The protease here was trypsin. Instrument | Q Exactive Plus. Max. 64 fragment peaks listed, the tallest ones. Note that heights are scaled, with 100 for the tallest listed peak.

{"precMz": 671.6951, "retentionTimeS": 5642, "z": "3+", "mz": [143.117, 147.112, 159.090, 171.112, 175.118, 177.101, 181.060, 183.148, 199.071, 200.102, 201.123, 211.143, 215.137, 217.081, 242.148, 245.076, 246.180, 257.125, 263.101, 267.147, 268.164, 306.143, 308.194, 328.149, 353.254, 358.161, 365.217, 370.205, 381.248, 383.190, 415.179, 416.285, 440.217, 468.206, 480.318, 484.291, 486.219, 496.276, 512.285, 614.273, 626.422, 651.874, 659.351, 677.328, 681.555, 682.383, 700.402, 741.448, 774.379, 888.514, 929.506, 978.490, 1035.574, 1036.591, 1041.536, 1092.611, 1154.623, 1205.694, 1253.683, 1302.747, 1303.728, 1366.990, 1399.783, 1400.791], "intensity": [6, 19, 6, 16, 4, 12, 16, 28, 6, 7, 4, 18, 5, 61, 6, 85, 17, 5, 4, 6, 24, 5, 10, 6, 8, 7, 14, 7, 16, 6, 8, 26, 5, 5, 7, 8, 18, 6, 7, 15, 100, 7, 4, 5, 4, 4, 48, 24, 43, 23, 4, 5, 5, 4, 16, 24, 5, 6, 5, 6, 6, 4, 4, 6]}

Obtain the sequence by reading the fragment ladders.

The precursor m/z of 671.6951 at charge 3+ translates to a neutral mass of 2012.063 Da.

The y series goes from the C-terminus, and its starting value is water plus a proton (19.018):
y1 147.112: +128.094 = K
y2 246.180: +99.068 = V
y4 416.285: +170.105 = perhaps A + V, or G + L/I (order unknown)
y6 626.422: +210.137 = perhaps L/I + P (order unknown)
y7 741.448: +115.026 = D
y8 888.514: +147.066 = F
y9 1035.574: +147.060 = F
y10 1092.611: +57.037 = G
y11 1205.694: +113.083 = L/I
y12 1302.747: +97.053 = P
y13 1399.783: +97.036 = P
From the last y ion to the intact peptide (MH+): 613.29 = a gap of unknown composition

Stepping through the b ions from the N-terminus, beginning from a proton (1.007):
b2 245.076: +244.069 = perhaps D + E, or M(+15.99) + P (order unknown)
b3 358.161: +113.085 = L/I
b4 415.179: +57.018 = G
b5 486.219: +71.040 = A
b6 614.273: +128.054 = Q
b? 978.490: +364.217 = a gap of unknown composition

From these steps alone: [244.069]LGAQPPLGFFD[210.137][170.105]VK. L stands for leucine or isoleucine, which have the same mass.

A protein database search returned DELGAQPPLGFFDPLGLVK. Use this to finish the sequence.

Gap 244.069 -> DE (244.070)
Gap 210.137 -> PL (210.137)
Gap 170.105 -> GL (170.106)
Whole peptide: calculated 2012.062 Da, measured 2012.063.

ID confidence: 99%
Ions assigned: 143.117 LG-28 internal | 147.112 y1 | 171.112 LG internal | 183.148 PL-28 internal | 200.102 AQ internal | 211.143 PL internal | 217.081 a2 | 242.148 LGA internal | 245.076 b2 | 246.180 y2 | 257.125 GAQ internal | 263.101 FD internal | 268.164 PLG internal | 308.194 PPL internal | 358.161 b3 | 365.217 PPLG internal | 370.205 LGAQ internal | 381.248 PLGL internal | 383.190 DPLG internal | 415.179 b4 | 416.285 y4 | 468.206 b5-18 | 480.318 PLGLV internal | 486.219 b5 | 512.285 PPLGF internal | 614.273 b6 | 626.422 y6 | 651.874 y12(2+) | 659.351 PPLGFF internal | 677.328 PLGFFD internal | 700.402 y13(2+) | 741.448 y7 | 888.514 y8 | 978.490 b10 | 1035.574 y9 | 1092.611 y10 | 1205.694 y11 | 1302.747 y12 | 1399.783 y13 | 1400.791 y13 13C